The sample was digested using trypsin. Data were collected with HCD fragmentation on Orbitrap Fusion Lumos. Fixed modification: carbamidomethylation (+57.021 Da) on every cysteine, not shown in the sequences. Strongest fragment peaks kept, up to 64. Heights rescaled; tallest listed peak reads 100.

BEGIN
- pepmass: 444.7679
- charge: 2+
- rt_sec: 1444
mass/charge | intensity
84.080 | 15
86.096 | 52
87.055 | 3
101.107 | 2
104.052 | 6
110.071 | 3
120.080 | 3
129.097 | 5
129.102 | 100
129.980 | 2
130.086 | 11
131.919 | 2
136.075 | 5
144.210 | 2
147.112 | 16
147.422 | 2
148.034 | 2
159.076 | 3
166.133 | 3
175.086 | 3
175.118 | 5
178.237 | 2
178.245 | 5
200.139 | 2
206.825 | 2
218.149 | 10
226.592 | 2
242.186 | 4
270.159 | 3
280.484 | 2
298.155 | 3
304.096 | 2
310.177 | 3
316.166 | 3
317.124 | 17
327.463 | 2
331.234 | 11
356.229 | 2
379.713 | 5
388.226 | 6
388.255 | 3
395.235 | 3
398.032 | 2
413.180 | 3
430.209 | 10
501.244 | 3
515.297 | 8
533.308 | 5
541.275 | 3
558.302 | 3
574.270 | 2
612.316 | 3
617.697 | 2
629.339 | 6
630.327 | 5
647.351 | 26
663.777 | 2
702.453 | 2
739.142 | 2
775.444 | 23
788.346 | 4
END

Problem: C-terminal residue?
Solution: Lysine, i.e. K.

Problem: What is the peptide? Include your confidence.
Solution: IKNW(ox)LAK [fairly high, 90%]

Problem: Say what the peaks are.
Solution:
84.08,immonium K-NH3
86.10,immonium L/I
87.06,immonium N
101.11,immonium K
129.10,y1-H2O
130.09,y1-NH3
147.11,y1
200.14,y2-H2O
218.15,y2
242.19,b2
316.17,internal W(ox)L
317.12,internal NW(ox)
331.23,y3
356.23,b3
379.71,y6-NH3(2+)
388.23,y6(2+)
430.21,internal NW(ox)L
501.24,internal NW(ox)LA
515.30,y4-H2O
533.31,y4
541.28,b4-NH3
558.30,b4
630.33,y5-NH3
647.35,y5
775.44,y6

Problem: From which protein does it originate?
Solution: Dipeptidyl-peptidase (CTM59_08010, A0A2M8TJI1), residues 355 to 361; it is shared, with other genes numbering 14.

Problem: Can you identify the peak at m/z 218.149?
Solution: You are looking at y2 at m/z 218.149, which corresponds to the last 2 residues (AK), charge 1+.